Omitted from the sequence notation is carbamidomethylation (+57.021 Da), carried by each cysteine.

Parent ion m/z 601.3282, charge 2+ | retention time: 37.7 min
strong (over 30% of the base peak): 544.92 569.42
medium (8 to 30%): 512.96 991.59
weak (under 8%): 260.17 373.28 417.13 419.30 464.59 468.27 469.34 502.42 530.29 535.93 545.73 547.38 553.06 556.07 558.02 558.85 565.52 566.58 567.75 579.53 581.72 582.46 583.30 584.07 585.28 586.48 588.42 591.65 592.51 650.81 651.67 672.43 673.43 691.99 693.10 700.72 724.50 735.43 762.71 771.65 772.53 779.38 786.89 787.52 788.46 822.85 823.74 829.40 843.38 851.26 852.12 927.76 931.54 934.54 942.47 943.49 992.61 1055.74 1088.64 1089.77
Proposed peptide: IPGM(ox)DGIEILK
Est. probability: 99%
Lower-ranked matches: n/a
Modifications: oxidation on M4 | Monoisotopic mass: 1200.6424 Da | Intensity explained: 62% | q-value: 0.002 | Source protein: Sporulation initiation phosphotransferase F (spo0F, P06628) | Protein's organism: Bacillus subtilis | Precursor neutral mass: 1200.642 Da | Residues whose order the peaks leave open: G3-M4, G6-E8, L10-K11
Ion assignments: 260.17 [y2] | 373.28 [y3] | 530.29 [b5] | 544.92 [y10++] | 569.42 [b6-H2O] | 592.51 [precursor-H2O++] | 672.43 [y6] | 673.43 [y6 isotope] | 787.52 [y7] | 788.46 [y7 isotope] | 829.40 [b8] | 942.47 [b9] | 943.49 [b9 isotope] | 991.59 [y9] | 992.61 [y9 isotope]

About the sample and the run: organism=Bacillus subtilis subsp. subtilis str. 168. Sample details: strain: 168 trp+; material: cells (intracellular proteins); extract: Lys-C digest; method: LTQ Orbitrap Elite, CID. Fragment ions were generated by CID. MS2 resolution: low (0.5 m/z tolerance).